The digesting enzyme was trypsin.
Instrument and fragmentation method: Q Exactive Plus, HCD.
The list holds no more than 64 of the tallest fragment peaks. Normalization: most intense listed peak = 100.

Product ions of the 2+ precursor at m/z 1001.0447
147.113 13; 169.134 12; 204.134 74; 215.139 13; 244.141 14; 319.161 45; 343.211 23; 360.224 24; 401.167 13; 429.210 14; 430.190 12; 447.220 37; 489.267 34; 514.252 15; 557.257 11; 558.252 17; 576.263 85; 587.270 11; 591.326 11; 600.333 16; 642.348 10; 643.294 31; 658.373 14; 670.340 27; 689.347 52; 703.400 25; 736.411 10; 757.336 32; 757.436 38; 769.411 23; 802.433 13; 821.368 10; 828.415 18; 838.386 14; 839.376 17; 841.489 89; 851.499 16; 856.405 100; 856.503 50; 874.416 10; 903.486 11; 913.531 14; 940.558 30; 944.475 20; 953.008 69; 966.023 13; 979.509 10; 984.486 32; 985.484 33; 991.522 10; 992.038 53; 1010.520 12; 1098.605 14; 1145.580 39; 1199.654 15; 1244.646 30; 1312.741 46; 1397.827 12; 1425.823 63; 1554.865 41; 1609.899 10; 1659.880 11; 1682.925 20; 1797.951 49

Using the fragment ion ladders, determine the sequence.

The precursor sits at m/z 1001.0447 with charge 2+, so the neutral mass is 2000.075 Da.

From the C-terminus, the y series, with water plus one proton (19.018) as its origin:
y1 147.113: +128.095 = K
y2 204.134: +57.021 = G
y3 319.161: +115.027 = D
y4 447.220: +128.059 = Q
y5 576.263: +129.043 = E
y6 689.347: +113.084 = L/I
y7 802.433: +113.086 = L/I
y8 903.486: +101.053 = T
y 1145.580: +242.094 = possibly N + Q (order not shown)
y 1244.646: +99.066 = V
From: last y ion; to: whole peptide (MH+); difference: 756.44 = an open gap

b series, reading in from the N-terminus, initial value a proton (1.007):
b2 244.141: +243.134 = possibly D + K, or R + S (order not shown)
b3 343.211: +99.070 = V
b 658.373: +315.162 = an open gap
b 757.436: +99.063 = V
b 856.503: +99.067 = V
b 913.531: +57.028 = G
b 1098.605: +185.074 = possibly A + N, or G + Q (order not shown)
b 1199.654: +101.049 = T
b 1312.741: +113.087 = L/I
b 1425.823: +113.082 = L/I
b 1554.865: +129.042 = E
b 1682.925: +128.060 = Q
b 1797.951: +115.026 = D
MH+ less water exceeds the last b ion by 185.12, corresponding to possibly G + K (order not shown)

From these steps alone: <243.134>V<315.162>VVG<185.074>TLLEQDGK. L stands for leucine or isoleucine, which have the same mass.

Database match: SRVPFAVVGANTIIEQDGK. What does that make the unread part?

- SR: calculated 243.133, observed 243.134
- PFA: calculated 315.158, observed 315.162
- AN: calculated 185.080, observed 185.074
Its calculated mass is 2000.069 Da, and the precursor gives 2000.075.

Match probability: 99%
Peak annotations:
  147.113 y1
  204.134 y2
  215.139 internal TI
  244.141 b2
  319.161 y3
  343.211 b3
  429.210 y4-H2O
  430.190 y4-NH3
  447.220 y4
  558.252 y5-H2O
  576.263 y5
  591.326 b12-H2O^2+
  600.333 b12^2+
  658.373 b6
  689.347 y6
  757.436 b7
  802.433 y7
  856.503 b8
  903.486 y8
  913.531 b9
  992.038 precursor-H2O^2+
  1098.605 b11
  1145.580 y11
  1199.654 b12
  1244.646 y12
  1312.741 b13
  1397.827 a14
  1425.823 b14
  1554.865 b15
  1682.925 b16
  1797.951 b17